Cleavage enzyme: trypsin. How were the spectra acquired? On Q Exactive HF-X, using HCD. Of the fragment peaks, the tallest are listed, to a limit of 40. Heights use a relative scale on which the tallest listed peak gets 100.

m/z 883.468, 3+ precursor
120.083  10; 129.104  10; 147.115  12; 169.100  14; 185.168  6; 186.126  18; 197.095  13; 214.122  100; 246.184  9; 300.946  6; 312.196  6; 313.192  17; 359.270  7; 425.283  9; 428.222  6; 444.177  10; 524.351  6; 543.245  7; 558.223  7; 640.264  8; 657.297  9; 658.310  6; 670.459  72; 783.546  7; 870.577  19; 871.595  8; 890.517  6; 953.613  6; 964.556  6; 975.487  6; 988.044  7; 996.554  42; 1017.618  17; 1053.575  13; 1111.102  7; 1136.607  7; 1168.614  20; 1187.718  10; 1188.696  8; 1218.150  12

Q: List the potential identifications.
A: VNVDDNPDTSKEFGIM[Oxidation]SIPTLLVK, 99%

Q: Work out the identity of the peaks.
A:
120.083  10 imm F; 129.104  10 y1-H2O; 147.115  12 y1; 169.100  14 unknown; 185.168  6 unknown; 186.126  18 a2; 197.095  13 b2-NH3; 214.122  100 b2; 246.184  9 y2; 300.946  6 unknown; 312.196  6 internal IPT; 313.192  17 b3; 359.270  7 y3; 425.283  9 internal IPTL; 428.222  6 b4; 444.177  10 internal NVDD; 524.351  6 internal PTLLV; 543.245  7 b5; 558.223  7 unknown; 640.264  8 b6-NH3; 657.297  9 b6; 658.310  6 internal PDTSKE; 670.459  72 y6; 783.546  7 y7; 870.577  19 y8; 871.595  8 unknown; 890.517  6 y16++; 953.613  6 y9-CH4SO; 964.556  6 y18-CH4SO++; 975.487  6 unknown; 988.044  7 y18-NH3++; 996.554  42 y18++; 1017.618  17 y9; 1053.575  13 y19++; 1111.102  7 y20++; 1136.607  7 y21-CH4SO++; 1168.614  20 y21++; 1187.718  10 y11; 1188.696  8 unknown; 1218.150  12 y22++

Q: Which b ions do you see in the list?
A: b2, b3, b4, b5 and b6.

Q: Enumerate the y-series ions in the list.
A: y1, y2, y3, y6, y7, y8, y9, y11, y16, y18, y19, y20, y21 and y22.

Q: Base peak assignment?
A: m/z 214.122 corresponds to b2, i.e. the first 2 residues (VN), charge 1+.

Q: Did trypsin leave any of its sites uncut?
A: The sequence shows 1: after K11.